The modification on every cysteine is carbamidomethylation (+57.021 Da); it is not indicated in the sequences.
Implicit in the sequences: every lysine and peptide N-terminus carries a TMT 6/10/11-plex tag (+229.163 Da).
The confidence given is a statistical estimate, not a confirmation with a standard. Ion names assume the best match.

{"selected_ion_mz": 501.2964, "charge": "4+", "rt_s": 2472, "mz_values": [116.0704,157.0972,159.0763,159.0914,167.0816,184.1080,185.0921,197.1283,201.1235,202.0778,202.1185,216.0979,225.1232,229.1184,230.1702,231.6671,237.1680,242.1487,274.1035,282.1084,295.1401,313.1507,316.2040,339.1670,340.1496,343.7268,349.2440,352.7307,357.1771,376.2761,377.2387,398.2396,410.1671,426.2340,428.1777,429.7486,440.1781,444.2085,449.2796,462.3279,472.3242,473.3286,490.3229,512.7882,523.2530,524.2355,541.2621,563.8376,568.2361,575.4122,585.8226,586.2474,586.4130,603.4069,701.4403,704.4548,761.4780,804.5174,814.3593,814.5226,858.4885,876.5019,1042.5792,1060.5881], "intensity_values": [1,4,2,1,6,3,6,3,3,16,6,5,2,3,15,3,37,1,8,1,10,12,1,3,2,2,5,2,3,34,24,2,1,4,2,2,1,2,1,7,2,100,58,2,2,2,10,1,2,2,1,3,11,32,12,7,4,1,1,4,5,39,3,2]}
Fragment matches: y1 376.2761 | y2 473.3286 | y2++ 237.1680 | y3 586.4130 | y4 701.4403 | y5 814.5226 | y8++ 563.8376 | b1 377.2387 | b2 490.3229 | b3 603.4069 | b4 704.4548 | b5 761.4780 | b6 876.5019 | b8 1060.5881 | b6-H2O 858.4885 | b8-H2O 1042.5792 | a1 349.2440 | a2 462.3279 | a3 575.4122 | int(PS-CO) 157.0972 | int(TG) 159.0763 | int(PS-H2O) 167.0816 | int(PS) 185.0921 | int(ID-CO) 201.1235 | int(SQ) 216.0979 | int(ID) 229.1184 | int(QI) 242.1487 | int(TGD) 274.1035 | int(PSQ-H2O) 295.1401 | int(PSQ) 313.1507 | int(QID) 357.1771 | int(PSQI) 426.2340 | int(DPSQ) 428.1777 | int(SQID) 444.2085 | int(PSQID) 541.2621 | intact tag 230.1702
Call: FIITGDPSQIDLPK
Assignment confidence: secure, 99%
Formula: C87[13C]8H154N18[15N]2O26
Error: +0.6 ppm
Explained intensity: 87%
Order taken from the database: P7-S8

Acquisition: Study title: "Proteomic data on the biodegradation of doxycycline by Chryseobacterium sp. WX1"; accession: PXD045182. Organism: Chryseobacterium sp. P567. Conditions of this sample: strain: WX1; material: cells; time: 24 h; medium: doxycycline degradation medium. Digestion was done with trypsin. Spectra were acquired by HCD fragmentation; the instrument was Orbitrap Exploris 480.